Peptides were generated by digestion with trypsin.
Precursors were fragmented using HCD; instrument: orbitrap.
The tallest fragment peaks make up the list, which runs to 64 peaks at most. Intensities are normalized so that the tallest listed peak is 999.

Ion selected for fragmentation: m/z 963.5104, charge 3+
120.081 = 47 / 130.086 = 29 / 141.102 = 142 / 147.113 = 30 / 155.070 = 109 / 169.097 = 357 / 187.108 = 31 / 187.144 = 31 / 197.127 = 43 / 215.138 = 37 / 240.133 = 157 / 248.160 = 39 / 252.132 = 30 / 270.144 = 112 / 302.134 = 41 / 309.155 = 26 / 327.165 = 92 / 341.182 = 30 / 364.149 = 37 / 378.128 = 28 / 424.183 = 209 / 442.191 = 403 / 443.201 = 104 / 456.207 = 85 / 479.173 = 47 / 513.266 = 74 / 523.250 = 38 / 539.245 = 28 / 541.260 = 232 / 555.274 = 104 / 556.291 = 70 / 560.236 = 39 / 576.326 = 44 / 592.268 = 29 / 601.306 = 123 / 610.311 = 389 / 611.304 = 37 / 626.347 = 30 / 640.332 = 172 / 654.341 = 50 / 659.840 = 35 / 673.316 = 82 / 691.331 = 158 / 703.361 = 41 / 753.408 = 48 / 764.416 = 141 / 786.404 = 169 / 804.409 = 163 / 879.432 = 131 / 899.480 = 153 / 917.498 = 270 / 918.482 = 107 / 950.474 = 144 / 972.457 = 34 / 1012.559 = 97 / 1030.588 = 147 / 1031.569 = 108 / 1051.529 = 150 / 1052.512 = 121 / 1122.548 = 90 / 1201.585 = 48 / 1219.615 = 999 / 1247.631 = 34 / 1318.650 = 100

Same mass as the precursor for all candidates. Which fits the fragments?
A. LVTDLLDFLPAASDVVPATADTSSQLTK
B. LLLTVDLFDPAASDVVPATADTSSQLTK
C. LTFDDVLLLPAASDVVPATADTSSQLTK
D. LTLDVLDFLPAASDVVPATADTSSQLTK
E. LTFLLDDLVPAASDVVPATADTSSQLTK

Result: C, LTFDDVLLLPAASDVVPATADTSSQLTK.

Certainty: secure, 99%
Annotated peaks:
* 120.081 = imm. F
* 130.086 = y1-NH3
* 141.102 = int PA-CO
* 147.113 = y1
* 169.097 = int PA
* 187.144 = a2
* 197.127 = b2-H2O
* 215.138 = b2
* 240.133 = int PAA
* 248.160 = y2
* 252.132 = int PAT-H2O
* 270.144 = int PAT
* 302.134 = int SDV
* 327.165 = int PAAS
* 341.182 = int PATA
* 364.149 = int TFD
* 378.128 = int FDD
* 442.191 = int PAASD
* 456.207 = int PATAD
* 479.173 = int TFDD
* 541.260 = int PAASDV
* 576.326 = y5
* 592.268 = b5
* 601.306 = y12-H2O^2
* 610.311 = y12^2
* 659.840 = y13^2
* 673.316 = b6-H2O
* 691.331 = b6
* 764.416 = y7
* 786.404 = b7-H2O
* 804.409 = b7
* 879.432 = y8
* 899.480 = b8-H2O
* 917.498 = b8
* 950.474 = y9
* 1012.559 = b9-H2O
* 1030.588 = b9
* 1051.529 = y10
* 1122.548 = y11
* 1201.585 = y12-H2O
* 1219.615 = y12